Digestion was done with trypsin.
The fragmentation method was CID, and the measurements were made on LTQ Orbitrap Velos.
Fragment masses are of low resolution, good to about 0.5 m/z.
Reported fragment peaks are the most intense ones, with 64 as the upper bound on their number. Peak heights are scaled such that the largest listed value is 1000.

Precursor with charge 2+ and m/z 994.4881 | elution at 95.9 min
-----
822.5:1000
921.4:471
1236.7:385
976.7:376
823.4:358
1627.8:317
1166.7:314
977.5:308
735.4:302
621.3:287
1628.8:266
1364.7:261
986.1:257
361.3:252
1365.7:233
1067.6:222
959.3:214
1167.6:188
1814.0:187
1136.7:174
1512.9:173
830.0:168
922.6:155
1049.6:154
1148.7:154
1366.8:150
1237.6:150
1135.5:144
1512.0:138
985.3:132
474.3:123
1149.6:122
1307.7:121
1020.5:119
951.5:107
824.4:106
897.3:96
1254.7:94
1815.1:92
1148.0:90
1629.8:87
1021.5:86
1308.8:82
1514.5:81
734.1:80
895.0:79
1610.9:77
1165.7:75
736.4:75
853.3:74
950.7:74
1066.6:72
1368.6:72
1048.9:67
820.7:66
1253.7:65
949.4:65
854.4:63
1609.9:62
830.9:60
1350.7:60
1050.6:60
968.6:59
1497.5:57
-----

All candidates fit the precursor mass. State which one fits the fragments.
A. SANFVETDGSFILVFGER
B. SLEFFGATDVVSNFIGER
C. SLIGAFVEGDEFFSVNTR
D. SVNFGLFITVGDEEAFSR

B (SLEFFGATDVVSNFIGER). Tally of matched b and y ions: 7 for A, 22 for B, 2 for C and 4 for D.

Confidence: confident
Annotated peaks:
  361.3 y3
  474.3 y4
  621.3 y5
  735.4 y6
  736.4 y6 iso1
  822.5 y7
  823.4 y7 iso1
  830.0 y15^2+
  853.3 b8
  921.4 y8
  922.6 y8 iso1
  968.6 b9
  1020.5 y9
  1021.5 y9 iso1
  1049.6 b10-H2O
  1050.6 b10-H2O iso1
  1067.6 b10
  1135.5 y10
  1148.7 b11-H2O
  1149.6 b11-H2O iso1
  1166.7 b11
  1167.6 b11 iso1
  1236.7 y11
  1237.6 y11 iso1
  1253.7 b12
  1307.7 y12
  1308.8 y12 iso1
  1350.7 b13-NH3
  1364.7 y13
  1365.7 y13 iso1
  1609.9 b15-H2O
  1610.9 b15-NH3
  1627.8 b15
  1628.8 b15 iso1
  1814.0 b17
  1815.1 b17 iso1